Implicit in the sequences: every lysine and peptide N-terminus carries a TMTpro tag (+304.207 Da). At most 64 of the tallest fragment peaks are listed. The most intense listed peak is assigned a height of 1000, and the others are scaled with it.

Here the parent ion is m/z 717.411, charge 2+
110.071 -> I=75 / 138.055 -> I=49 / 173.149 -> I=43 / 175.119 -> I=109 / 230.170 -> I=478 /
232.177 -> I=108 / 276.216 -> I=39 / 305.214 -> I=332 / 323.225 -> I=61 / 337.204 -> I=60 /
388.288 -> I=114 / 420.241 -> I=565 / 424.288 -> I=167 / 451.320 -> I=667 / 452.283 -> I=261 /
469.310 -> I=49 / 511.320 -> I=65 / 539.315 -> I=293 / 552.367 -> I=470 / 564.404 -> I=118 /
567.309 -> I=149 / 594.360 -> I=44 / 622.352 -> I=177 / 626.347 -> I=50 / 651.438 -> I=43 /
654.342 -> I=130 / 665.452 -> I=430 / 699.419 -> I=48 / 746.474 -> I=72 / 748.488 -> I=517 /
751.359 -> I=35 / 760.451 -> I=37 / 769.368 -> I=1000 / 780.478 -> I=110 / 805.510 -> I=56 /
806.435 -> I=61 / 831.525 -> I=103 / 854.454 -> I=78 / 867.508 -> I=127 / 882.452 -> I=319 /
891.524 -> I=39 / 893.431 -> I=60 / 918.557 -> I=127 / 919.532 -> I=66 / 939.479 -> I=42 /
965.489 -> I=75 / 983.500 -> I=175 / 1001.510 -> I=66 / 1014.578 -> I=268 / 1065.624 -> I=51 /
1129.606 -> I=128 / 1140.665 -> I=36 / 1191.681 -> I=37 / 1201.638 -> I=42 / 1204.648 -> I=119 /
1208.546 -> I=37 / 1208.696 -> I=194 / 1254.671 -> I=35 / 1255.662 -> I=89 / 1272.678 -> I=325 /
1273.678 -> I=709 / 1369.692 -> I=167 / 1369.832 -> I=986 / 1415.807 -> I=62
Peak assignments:
b4	769.368
y1	451.320
b1	420.241
y2	552.367
y3	665.452
whole tag	305.214
b5	882.452
a2	539.315
y6	1014.578
b6	983.500
b2	567.309
b3	654.342
y5	867.508
y4	780.478
a5	854.454
b6-18	965.489
a3	626.347
b4-18	751.359
Best hit: DFSDITK
Probability correct: 99%
Chemical formula: C52[13C]14H106N10[15N]4O20 | Calculated monoisotopic mass: 1432.8059 Da | Explained intensity: 45% | Organism: Mus musculus | Measured neutral mass: 1432.807 Da

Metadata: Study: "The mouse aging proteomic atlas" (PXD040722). Sample: Mus musculus. Experimental condition: strain: C57BL/6J; genotype: wild type; mixed in run: ages 6, 15, 24 and 30 months. Protein digestion was performed with trypsin. Spectra from Orbitrap Fusion Lumos.